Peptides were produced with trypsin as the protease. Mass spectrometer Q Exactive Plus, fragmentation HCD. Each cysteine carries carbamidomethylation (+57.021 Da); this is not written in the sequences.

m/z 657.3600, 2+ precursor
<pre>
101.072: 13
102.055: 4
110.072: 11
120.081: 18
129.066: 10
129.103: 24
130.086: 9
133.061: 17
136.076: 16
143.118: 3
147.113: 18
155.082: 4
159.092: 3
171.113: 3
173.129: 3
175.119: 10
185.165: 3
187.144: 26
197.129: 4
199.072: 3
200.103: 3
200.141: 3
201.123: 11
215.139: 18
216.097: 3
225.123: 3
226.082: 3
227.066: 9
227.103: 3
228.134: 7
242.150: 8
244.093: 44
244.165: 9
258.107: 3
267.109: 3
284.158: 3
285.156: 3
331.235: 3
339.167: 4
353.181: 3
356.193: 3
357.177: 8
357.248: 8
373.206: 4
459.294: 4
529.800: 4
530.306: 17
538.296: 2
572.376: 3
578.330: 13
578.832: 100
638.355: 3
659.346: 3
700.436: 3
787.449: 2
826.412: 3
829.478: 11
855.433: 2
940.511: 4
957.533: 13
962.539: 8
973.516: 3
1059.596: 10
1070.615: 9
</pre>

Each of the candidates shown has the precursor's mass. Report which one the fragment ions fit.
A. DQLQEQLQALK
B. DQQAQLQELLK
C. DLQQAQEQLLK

Candidate A, DQLQEQLQALK. The b and y ions that match come to 10 for A, 3 for B and 4 for C.

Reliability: high, 90%
Fragment ions:
- immonium Q, 101.072
- immonium E, 102.055
- y1-H2O, 129.103
- y1-NH3, 130.086
- y1, 147.113
- a2, 216.097
- b2-H2O, 226.082
- b2-NH3, 227.066
- b2, 244.093
- y3, 331.235
- b3-H2O, 339.167
- b3, 357.177
- y4, 459.294
- y5, 572.376
- y6, 700.436
- y7, 829.478
- y8-NH3, 940.511
- y8, 957.533
- y9, 1070.615